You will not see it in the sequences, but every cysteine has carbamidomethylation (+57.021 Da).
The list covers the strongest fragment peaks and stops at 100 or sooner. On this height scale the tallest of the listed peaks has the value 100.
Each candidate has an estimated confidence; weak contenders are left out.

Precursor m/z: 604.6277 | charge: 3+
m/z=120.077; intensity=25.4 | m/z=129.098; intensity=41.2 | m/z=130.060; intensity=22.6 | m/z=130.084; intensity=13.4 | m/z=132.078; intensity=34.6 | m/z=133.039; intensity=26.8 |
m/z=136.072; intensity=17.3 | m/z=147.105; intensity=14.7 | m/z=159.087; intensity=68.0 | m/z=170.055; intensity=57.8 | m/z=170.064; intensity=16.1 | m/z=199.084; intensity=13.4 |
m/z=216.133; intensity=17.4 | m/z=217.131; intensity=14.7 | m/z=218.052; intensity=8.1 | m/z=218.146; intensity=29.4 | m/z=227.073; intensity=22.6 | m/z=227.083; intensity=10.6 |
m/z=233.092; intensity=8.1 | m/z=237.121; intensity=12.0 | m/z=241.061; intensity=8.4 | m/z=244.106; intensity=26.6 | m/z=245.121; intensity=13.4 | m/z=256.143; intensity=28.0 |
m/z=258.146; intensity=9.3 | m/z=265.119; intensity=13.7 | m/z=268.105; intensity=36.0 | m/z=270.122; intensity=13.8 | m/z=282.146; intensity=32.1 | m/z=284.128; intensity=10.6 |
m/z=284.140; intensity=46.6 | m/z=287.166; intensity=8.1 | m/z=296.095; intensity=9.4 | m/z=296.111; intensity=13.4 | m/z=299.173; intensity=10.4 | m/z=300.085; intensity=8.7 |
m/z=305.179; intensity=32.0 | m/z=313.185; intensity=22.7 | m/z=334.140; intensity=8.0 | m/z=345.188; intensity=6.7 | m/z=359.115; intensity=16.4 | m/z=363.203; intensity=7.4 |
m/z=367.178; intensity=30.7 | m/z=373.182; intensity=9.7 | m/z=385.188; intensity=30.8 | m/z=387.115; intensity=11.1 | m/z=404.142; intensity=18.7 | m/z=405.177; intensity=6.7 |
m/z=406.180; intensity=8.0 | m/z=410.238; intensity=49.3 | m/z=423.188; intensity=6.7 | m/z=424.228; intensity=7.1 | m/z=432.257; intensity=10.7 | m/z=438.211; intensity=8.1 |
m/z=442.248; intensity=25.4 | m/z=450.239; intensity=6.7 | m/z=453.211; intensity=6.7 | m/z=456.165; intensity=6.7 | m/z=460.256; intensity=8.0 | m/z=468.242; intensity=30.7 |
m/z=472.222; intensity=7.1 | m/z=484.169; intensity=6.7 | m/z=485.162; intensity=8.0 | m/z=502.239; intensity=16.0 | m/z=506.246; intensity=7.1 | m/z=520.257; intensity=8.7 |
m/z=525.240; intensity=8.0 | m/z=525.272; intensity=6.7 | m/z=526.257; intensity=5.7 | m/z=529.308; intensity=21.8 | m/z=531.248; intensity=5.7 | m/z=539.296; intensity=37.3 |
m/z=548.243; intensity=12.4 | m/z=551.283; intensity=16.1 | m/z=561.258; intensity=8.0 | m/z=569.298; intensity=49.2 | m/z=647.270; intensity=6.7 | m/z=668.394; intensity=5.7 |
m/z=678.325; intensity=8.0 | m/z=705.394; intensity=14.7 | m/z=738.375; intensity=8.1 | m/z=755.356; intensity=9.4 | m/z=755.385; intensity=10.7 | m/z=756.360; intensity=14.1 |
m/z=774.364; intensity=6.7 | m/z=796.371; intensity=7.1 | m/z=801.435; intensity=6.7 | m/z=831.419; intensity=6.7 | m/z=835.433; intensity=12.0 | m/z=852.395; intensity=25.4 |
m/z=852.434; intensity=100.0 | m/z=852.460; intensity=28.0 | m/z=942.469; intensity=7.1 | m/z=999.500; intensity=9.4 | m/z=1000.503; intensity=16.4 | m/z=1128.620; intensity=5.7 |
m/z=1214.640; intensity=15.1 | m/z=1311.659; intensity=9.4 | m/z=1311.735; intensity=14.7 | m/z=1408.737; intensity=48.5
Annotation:
| m/z | ion |
|---|---|
| 218.146 | y2 |
| 305.179 | y3 |
| 468.242 | y4 |
| 569.298 | y5 |
| 755.385 | y6 |
| 852.434 | y7 |
| 999.500 | y8 |
| 1214.640 | y10 |
| 1311.659 | y11 |
| 1408.737 | y12 |
| 244.106 | b2 |
| 404.142 | b3 |
| 130.084 | y1-NH3 |
| 450.239 | y4-H2O |
| 551.283 | y5-H2O |
| 472.222 | b8-NH3++ |
| 520.257 | b9-H2O++ |
| 282.146 | int. PPS |
| 363.203 | int. SKF |
| 367.178 | int. PWT-H2O |
| 385.188 | int. PWT |
| 423.188 | int. TYSA |
| 460.256 | int. PSKF |
Interpretation: WGCPPSKFPWTYSAK
Match confidence: secure, 99%
Also possible: -
Mods: only the fixed ones
Theoretical neutral mass: 1810.8501 Da
Precursor mass error: +6.2 ppm
Matched intensity: 31%
Bonds covered: 11 of 14
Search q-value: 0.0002
Observed mass: 1810.861 Da
Residues whose order the peaks leave open: W1-G2, S6-K7, A14-K15

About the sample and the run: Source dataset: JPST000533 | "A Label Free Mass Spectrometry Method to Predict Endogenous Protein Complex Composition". Sample from Arabidopsis thaliana. Protein correlation profiling of native soluble leaf extracts from Arabidopsis to predict the composition of endogenous protein complexes. RuBisCO-depleted cytosol-enriched extracts from two biological replicates were separated by size exclusion and ion exchange chromatography, and each fraction was analysed by label-free LC-MS/MS; elution profiles were clustered to predict complexes. Cleaved with trypsin.